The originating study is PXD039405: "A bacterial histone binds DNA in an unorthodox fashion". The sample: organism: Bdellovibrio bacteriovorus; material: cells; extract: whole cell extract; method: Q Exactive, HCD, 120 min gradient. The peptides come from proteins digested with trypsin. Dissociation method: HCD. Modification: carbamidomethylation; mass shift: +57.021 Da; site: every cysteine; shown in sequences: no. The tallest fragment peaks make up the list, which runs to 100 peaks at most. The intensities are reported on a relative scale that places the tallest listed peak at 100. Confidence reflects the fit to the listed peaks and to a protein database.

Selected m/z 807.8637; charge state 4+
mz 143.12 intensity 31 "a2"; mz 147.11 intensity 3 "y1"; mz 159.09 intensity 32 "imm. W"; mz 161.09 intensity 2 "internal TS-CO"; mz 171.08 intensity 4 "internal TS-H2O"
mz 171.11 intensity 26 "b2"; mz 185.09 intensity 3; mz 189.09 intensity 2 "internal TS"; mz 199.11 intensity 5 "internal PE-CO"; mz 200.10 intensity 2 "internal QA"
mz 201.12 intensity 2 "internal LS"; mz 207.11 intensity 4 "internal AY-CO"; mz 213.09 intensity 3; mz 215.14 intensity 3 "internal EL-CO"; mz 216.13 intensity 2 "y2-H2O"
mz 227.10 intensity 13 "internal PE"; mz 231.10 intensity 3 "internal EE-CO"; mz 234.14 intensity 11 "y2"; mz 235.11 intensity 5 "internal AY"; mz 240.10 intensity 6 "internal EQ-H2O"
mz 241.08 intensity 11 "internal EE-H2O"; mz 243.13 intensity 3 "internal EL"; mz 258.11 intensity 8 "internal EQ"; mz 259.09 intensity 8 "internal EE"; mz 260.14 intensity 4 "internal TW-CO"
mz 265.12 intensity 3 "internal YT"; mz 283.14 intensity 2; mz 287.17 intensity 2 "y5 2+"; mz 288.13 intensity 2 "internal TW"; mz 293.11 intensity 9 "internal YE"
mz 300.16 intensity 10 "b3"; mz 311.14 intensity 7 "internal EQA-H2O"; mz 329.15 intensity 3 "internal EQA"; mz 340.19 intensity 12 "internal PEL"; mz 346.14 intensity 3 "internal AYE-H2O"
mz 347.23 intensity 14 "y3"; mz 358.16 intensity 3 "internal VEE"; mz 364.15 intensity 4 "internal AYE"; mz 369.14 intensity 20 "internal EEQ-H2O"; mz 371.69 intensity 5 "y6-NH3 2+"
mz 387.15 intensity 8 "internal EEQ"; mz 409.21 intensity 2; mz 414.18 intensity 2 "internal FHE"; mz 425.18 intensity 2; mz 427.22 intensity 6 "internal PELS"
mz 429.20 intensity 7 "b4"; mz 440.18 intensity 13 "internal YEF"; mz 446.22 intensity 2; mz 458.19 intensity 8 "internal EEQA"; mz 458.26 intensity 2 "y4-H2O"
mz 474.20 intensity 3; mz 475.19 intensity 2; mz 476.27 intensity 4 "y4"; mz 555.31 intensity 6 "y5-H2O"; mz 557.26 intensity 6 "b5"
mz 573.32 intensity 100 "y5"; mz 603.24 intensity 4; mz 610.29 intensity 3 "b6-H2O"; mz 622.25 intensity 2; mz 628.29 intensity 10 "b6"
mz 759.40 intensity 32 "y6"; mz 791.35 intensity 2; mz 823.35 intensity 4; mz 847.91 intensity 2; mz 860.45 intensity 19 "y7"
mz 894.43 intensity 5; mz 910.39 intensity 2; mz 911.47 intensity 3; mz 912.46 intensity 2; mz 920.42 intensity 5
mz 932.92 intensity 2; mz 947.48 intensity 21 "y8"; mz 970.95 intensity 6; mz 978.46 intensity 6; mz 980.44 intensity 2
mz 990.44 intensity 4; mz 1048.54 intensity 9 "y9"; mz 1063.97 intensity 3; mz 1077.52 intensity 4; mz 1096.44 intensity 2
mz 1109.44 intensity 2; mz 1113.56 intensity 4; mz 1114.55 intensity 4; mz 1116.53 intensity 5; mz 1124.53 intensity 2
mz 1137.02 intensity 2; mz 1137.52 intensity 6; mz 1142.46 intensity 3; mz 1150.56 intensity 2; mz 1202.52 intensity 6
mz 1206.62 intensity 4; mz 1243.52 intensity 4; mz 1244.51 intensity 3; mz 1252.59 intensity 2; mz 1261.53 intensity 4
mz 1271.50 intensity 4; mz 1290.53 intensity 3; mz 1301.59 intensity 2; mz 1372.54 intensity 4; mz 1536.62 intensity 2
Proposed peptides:
* AVEEQAYEFFDFHESSYTTSTWPELSK, confident
Formula: C148H202N32O50; Monoisotopic mass: 3227.4248 Da; Mass error: +0.3 ppm; Protein match: Restriction endonuclease type I HsdR N-terminal domain-containing protein (Bd2673, Q6MJU5); Position in protein: 160-186; Taxon: Bdellovibrio bacteriovorus; Neutral mass: 3227.426 Da